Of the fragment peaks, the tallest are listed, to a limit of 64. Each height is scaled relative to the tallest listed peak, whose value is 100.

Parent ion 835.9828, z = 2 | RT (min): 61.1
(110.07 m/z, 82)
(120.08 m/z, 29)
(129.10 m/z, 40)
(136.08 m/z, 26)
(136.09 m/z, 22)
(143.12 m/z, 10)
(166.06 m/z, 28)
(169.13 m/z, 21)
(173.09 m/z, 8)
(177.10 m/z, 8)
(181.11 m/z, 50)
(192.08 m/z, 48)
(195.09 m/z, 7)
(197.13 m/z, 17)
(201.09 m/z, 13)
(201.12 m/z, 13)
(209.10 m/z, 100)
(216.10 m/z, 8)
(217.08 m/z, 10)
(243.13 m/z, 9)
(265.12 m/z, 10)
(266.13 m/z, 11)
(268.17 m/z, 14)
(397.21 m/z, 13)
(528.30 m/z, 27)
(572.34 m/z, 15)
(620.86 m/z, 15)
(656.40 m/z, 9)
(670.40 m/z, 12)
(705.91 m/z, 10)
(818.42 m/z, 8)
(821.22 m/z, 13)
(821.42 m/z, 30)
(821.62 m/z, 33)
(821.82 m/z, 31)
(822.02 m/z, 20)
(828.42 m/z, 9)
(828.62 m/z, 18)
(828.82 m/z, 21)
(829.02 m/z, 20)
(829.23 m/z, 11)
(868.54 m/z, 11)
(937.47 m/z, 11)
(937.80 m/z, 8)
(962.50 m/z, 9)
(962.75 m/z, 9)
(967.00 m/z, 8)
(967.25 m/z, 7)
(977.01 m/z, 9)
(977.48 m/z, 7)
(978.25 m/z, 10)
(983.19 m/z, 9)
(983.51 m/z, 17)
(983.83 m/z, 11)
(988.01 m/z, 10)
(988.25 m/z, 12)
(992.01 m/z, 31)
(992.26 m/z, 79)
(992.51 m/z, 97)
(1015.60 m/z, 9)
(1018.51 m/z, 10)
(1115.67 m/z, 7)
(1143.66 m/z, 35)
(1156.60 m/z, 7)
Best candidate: GISKRNVIFQPVAEL
Est. probability: 90%
Formula: C76H127N21O21; Theoretical neutral mass: 1669.9515 Da; Error: -0.3 ppm; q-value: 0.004; Taxon: Homo sapiens
Peak assignments:
y5 528.30
b6 656.40
b8 868.54
b9 1015.60
b10 1143.66
b10++ 572.34
b11++ 620.86
b12++ 670.40
b13++ 705.91
y2-H2O 243.13
a2 143.12
a10 1115.67
Imm-F 120.08

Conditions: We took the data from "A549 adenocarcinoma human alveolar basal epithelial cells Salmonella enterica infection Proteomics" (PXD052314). Species listed for the study: Escherichia coli and Homo sapiens. The sample: strain: A549; material: cells. No protease was added before measurement. Fragmentation was carried out by HCD, with Orbitrap Exploris 480 as the instrument.